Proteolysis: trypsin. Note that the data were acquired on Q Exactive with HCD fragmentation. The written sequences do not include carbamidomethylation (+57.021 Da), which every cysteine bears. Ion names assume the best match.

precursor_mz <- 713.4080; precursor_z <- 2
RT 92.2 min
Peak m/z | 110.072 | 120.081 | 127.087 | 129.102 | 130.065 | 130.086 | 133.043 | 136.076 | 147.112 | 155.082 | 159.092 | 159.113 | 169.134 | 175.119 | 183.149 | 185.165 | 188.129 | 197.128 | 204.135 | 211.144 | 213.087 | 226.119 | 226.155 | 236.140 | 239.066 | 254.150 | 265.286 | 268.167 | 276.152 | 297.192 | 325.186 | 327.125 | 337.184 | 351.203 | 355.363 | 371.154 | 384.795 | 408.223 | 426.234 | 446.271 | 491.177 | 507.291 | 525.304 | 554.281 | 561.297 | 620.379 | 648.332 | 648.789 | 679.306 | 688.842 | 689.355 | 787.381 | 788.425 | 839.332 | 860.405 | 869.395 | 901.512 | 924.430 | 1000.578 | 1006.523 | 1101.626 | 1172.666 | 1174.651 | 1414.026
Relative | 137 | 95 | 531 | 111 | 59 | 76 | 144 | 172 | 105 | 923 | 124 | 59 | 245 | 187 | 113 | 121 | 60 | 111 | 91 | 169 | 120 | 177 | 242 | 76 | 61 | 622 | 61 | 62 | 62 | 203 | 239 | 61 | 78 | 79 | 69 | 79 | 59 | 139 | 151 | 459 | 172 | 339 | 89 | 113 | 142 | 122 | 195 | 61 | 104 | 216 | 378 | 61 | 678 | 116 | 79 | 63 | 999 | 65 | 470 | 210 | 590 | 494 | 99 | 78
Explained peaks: [(689.355, "y6+"), (788.425, "y7+ +V"), (901.512, "y8+ +L"), (1000.578, "y9+ +V"), (1101.626, "y10+ +T"), (1172.666, "y11+ +A"), (155.082, "b2+ +GP"), (254.150, "b3+ +V"), (325.186, "b4+ +A"), (426.234, "b5+ +T"), (525.304, "b6+ +V"), (236.140, "b3-H2O+"), (408.223, "b5-H2O+"), (507.291, "b6-H2O+"), (620.379, "b7-H2O+"), (127.087, "a2+"), (226.155, "a3+"), (297.192, "a4+"), (169.134, "internal-PV-CO"), (197.128, "internal-PV"), (268.167, "internal-PVA")]
Call: GPVATVLVREGTLN (confident, 99%)
Modifications: none | Molecular formula: C62H108N18O20 | Calculated mass: 1424.7987 Da | Precursor error: +1.9 ppm | Explained intensity: 61% | Cleavages seen: 7 of 13 | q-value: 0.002 | Neutral mass: 1424.801 Da | Termini: one end was not made by the enzyme